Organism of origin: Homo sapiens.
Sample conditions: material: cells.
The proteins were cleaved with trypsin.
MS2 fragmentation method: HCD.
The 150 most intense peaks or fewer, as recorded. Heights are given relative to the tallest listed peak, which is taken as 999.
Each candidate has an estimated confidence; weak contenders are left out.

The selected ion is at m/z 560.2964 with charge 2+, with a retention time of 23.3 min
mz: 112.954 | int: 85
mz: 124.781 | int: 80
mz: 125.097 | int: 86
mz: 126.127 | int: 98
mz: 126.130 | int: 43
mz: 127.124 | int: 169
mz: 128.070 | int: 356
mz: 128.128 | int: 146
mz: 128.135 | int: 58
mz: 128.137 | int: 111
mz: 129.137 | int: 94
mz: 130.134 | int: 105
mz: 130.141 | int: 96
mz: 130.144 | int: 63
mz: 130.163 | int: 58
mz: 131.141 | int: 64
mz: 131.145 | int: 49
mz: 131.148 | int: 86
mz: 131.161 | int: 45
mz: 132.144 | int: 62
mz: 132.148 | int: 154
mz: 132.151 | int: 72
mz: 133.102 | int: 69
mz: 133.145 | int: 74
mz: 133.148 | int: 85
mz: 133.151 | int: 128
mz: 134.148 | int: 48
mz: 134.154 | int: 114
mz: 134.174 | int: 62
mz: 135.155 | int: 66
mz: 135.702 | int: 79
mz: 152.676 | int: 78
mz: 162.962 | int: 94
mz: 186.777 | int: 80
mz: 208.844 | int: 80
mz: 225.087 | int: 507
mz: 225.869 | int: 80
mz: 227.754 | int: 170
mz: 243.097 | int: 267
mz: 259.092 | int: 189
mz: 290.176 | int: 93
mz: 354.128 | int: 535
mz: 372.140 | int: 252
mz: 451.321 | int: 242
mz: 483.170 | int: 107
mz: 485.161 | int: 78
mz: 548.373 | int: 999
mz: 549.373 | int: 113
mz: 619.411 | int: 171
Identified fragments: y1 +K(tmtpro) = 451.32; y2 +P = 548.37; y3 +A = 619.41; b2 +(ac)-AE = 243.10; b3 +E = 372.14; b2-H2O = 225.09; b3-H2O = 354.13; b4-H2O = 483.17; internal-EE = 259.09; reporter = 126.13; reporter = 126.13; reporter = 127.12; reporter = 128.13; reporter = 128.14; reporter = 128.14; reporter = 129.14; reporter = 130.13; reporter = 130.14; reporter = 130.14; reporter = 131.14; reporter = 131.15; reporter = 131.15; reporter = 132.14; reporter = 132.15; reporter = 132.15; reporter = 133.15; reporter = 133.15; reporter = 133.15; reporter = 134.15; reporter = 134.15; reporter = 135.16; y2 isotope = 549.37
Possible sequences:
1. (ac)-AEEEAPK(tmtpro)	almost certain, 99%
PTMs: acetylation on the N-terminus and a TMTpro tag on K7
Monoisotopic mass: 1118.5780 Da
Error: +0.2 ppm
Explained intensity: 76%
Bond coverage: 5 of 6
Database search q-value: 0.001
Source protein: Frizzled-1 (FZD1, Q9UP38)
Order not fixed by the main ion series: A1-E2